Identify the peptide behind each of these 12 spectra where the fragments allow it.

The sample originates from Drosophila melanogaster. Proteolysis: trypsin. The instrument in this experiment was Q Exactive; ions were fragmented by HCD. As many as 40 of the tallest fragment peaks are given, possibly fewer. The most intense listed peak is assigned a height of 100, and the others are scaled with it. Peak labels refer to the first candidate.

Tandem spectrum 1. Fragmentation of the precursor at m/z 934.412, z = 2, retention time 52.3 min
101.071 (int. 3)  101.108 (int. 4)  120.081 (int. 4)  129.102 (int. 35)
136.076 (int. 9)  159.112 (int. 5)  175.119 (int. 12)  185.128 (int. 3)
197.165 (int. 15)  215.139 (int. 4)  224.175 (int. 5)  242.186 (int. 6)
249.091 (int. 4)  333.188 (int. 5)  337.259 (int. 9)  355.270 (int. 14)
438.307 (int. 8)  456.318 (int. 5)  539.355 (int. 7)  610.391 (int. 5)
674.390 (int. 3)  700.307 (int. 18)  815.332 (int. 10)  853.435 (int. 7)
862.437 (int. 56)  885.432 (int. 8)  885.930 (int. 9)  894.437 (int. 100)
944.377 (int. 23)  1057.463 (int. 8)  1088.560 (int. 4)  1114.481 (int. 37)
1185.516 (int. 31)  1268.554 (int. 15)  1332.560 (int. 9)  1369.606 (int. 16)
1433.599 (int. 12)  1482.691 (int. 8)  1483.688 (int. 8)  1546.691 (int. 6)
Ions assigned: -
Leading candidate: unidentified

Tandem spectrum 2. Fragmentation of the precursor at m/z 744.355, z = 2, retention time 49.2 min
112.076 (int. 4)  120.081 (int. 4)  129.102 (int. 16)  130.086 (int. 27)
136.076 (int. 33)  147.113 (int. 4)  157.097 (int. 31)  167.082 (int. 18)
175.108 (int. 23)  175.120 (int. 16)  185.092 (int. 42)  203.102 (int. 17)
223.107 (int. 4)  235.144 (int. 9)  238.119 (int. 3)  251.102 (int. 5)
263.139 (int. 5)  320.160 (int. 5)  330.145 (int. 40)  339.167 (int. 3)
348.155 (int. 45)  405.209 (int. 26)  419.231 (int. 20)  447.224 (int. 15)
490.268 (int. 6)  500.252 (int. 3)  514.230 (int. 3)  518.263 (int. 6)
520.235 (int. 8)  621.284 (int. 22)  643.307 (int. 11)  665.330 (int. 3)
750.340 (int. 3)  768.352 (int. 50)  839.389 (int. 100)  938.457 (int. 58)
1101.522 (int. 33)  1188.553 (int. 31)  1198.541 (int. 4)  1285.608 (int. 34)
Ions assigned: -
Leading candidate: unassigned

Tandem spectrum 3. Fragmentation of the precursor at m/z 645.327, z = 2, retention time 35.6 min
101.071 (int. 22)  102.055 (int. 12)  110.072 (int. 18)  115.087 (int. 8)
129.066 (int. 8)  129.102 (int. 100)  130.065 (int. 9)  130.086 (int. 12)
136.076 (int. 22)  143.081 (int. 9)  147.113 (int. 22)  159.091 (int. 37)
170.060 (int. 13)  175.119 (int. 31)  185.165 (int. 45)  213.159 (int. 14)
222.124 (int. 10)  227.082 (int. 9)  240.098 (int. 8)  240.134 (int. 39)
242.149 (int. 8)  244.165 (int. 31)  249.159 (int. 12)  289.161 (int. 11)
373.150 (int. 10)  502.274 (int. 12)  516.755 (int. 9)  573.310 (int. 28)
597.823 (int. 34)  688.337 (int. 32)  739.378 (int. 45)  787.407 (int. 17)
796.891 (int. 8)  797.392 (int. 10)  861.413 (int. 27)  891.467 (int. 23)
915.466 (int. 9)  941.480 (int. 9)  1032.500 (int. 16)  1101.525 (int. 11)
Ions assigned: -
Leading candidate: no peptide assigned

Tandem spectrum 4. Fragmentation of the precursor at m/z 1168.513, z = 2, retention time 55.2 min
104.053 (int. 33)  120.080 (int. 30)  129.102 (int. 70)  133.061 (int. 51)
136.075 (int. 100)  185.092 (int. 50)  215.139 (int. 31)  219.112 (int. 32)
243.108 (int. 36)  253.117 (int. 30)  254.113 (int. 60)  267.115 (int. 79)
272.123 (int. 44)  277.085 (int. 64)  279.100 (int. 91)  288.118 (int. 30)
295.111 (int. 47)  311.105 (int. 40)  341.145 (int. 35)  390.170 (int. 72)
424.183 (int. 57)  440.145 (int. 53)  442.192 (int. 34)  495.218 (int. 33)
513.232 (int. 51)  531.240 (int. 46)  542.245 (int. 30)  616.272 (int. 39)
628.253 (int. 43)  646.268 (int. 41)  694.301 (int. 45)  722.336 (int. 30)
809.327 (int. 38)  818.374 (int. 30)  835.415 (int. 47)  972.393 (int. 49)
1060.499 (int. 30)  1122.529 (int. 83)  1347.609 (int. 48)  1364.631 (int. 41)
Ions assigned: -
Leading candidate: none found

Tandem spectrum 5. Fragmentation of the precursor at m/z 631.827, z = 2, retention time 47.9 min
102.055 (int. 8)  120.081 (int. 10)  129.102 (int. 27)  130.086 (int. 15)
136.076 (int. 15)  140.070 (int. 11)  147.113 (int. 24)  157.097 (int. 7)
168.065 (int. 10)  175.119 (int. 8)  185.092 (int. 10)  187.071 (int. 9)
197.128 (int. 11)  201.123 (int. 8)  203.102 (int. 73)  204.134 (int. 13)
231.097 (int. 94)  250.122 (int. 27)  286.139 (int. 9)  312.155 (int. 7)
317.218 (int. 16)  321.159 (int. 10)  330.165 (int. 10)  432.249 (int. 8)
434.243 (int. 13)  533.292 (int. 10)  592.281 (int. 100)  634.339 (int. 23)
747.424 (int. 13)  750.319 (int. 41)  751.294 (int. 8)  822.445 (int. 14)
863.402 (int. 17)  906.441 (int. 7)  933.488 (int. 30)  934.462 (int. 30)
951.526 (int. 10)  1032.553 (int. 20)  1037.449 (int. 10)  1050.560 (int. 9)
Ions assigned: -
Leading candidate: no reliable match

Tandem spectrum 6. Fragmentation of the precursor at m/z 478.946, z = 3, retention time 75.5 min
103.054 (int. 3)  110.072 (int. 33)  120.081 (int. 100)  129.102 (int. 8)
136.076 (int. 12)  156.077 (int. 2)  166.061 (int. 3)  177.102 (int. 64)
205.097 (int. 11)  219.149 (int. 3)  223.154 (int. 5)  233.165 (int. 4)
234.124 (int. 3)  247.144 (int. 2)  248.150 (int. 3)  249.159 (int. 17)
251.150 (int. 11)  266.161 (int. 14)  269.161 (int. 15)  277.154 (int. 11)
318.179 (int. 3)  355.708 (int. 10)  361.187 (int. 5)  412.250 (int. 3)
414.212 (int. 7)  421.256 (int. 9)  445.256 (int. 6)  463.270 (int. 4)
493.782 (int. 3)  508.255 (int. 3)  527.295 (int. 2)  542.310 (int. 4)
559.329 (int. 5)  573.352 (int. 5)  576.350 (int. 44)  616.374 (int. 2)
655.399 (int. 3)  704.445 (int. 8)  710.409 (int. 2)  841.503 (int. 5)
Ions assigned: -
Leading candidate: not identified

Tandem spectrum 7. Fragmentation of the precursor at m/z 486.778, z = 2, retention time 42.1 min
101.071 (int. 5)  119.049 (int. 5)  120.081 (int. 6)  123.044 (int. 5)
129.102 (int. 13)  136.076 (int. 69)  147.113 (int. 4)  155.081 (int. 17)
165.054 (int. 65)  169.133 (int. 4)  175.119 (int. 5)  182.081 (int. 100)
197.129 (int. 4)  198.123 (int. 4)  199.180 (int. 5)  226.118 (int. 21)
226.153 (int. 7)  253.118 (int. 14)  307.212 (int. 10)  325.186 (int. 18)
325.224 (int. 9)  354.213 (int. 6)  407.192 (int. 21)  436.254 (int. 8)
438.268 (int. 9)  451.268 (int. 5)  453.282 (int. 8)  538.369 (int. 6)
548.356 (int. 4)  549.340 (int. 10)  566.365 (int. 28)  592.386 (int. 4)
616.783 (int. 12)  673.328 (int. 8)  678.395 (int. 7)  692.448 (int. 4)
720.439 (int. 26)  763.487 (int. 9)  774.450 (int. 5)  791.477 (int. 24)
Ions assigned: -
Leading candidate: none found

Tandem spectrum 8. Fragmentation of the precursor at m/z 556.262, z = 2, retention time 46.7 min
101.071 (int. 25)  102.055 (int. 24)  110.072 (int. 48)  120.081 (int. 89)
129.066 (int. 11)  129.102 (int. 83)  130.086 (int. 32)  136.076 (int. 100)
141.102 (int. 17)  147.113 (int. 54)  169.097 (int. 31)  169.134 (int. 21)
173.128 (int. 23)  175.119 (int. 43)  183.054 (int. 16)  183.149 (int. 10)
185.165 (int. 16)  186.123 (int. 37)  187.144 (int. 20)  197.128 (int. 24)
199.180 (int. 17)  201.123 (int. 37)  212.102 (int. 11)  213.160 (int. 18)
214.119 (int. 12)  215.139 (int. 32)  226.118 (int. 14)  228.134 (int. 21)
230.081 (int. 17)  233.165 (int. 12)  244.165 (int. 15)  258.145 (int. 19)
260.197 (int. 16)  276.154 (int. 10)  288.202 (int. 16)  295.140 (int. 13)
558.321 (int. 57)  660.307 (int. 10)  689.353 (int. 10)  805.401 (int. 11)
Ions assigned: -
Leading candidate: no confident match

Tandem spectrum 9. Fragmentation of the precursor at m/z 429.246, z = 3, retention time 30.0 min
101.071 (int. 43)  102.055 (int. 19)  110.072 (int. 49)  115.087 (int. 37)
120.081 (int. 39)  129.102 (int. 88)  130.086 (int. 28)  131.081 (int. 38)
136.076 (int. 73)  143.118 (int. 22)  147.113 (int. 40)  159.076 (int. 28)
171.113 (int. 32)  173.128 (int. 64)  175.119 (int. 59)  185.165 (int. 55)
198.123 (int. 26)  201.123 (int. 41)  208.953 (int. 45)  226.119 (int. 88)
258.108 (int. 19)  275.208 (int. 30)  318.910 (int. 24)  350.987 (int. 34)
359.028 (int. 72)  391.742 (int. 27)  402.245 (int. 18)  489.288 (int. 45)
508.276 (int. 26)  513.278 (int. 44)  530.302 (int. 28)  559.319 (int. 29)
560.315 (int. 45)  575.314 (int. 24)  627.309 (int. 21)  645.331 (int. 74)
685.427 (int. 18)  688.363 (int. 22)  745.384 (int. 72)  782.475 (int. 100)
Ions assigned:
175.119  y1
513.278  y4-NH3
101.071  Q immonium
530.302  y4
102.055  E immonium
402.245  y3
Leading candidate: KTIEVNAQVQR
Assignment confidence: 70%
Alternative assignments: none found

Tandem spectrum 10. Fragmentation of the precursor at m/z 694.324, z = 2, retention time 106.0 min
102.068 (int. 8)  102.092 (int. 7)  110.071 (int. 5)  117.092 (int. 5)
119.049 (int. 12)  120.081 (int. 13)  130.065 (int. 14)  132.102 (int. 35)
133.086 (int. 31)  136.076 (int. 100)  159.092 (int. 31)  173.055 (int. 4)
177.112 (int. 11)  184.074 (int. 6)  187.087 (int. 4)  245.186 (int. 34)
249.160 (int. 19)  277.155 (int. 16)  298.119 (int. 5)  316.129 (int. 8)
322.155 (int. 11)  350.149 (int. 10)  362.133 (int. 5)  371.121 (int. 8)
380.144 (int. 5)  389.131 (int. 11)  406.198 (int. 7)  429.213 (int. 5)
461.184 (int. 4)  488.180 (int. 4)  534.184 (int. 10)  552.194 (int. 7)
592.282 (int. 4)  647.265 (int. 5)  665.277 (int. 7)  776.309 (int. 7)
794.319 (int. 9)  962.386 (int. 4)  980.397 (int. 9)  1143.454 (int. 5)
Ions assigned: -
Leading candidate: unidentified

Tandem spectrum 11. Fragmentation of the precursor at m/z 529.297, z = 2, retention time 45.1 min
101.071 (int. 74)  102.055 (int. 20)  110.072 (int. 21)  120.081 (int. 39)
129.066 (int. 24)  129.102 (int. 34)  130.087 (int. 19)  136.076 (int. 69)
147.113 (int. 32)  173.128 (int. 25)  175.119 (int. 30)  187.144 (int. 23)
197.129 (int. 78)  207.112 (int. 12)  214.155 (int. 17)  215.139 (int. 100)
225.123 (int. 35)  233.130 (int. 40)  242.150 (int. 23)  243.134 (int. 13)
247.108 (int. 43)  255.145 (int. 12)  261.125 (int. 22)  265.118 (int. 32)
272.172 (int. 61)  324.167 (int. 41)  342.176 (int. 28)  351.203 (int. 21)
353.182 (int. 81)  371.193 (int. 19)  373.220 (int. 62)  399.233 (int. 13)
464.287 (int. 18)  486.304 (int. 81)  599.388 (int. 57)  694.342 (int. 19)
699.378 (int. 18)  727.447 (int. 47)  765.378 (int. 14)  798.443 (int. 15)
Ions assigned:
486.304  b4
136.076  Y immonium
373.220  b3
120.081  F immonium
175.119  y1
798.443  y6
Leading candidate: MKLIFSYR
Assignment confidence: 35%
Alternative assignments: none found

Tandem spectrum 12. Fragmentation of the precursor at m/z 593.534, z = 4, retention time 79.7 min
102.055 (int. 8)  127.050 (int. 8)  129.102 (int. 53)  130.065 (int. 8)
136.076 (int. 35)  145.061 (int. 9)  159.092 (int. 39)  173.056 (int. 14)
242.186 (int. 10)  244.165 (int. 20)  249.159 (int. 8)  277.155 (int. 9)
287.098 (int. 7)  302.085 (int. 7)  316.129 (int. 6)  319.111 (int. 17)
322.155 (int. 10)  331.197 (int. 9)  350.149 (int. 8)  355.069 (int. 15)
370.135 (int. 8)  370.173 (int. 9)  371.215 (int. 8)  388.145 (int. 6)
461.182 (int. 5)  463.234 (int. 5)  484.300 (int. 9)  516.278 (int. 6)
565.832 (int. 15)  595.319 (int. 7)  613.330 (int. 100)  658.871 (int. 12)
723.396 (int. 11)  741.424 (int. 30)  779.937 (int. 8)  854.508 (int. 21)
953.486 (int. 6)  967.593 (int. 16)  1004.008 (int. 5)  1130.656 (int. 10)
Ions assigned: -
Leading candidate: none found